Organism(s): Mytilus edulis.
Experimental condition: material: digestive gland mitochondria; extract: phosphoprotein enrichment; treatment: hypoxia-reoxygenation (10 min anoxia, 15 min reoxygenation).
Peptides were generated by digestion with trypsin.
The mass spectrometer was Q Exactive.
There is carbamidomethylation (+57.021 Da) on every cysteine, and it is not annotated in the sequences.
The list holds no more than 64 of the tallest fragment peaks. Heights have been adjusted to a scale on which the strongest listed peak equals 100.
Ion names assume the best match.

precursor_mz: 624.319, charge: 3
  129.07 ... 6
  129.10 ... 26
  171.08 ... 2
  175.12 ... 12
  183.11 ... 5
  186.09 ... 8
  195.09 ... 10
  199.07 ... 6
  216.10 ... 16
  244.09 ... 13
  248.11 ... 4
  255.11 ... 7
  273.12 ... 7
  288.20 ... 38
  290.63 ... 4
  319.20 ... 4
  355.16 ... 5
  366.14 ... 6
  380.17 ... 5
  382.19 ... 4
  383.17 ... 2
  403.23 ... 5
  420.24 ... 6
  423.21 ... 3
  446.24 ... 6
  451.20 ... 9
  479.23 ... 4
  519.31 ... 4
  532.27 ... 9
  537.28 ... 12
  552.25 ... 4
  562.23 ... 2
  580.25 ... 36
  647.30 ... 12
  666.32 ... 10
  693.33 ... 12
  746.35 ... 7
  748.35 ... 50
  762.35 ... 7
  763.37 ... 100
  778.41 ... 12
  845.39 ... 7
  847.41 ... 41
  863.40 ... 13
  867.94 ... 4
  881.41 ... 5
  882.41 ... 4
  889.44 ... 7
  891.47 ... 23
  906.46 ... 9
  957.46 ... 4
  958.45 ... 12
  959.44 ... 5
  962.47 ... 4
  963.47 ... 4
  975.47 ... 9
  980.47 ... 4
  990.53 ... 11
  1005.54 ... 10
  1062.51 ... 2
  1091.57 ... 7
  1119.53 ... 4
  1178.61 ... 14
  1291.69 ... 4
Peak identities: y1 +R = 175.12, y4 +QYA = 537.28, y5 +E = 666.32, y6 +P = 763.37, y6++ = 382.19, y7 +K = 891.47, y7++ = 446.24, y8 +V = 990.53, y9 +T = 1091.57, y10 +S = 1178.61, y11 +I = 1291.69, b2 +HG = 195.09, b4 +AN = 380.17, b5 +A = 451.20, b6 +E = 580.25, b6++ = 290.63, b7 +I = 693.33, b9 +ST = 881.41, b10 +V = 980.47, y6-NH3 = 746.35, b3-H2O = 248.11, b6-H2O = 562.23, b8-H2O = 762.35, b9-H2O = 863.40, b10-H2O = 962.47, a5 = 423.21, a6 = 552.25, GA internal = 129.07, AN internal = 186.09, PEQ internal = 355.16, b10-H2O isotope = 963.47
Rank 1: HGANAEISTVKPEQYAR (99%)
Modified residues: none
Chemical formula: C80H127N25O27
Monoisotopic mass: 1869.9333 Da
Measured neutral mass: 1869.935 Da
Residues the ladder does not order: H1-G2, A3-N4, Q14-A16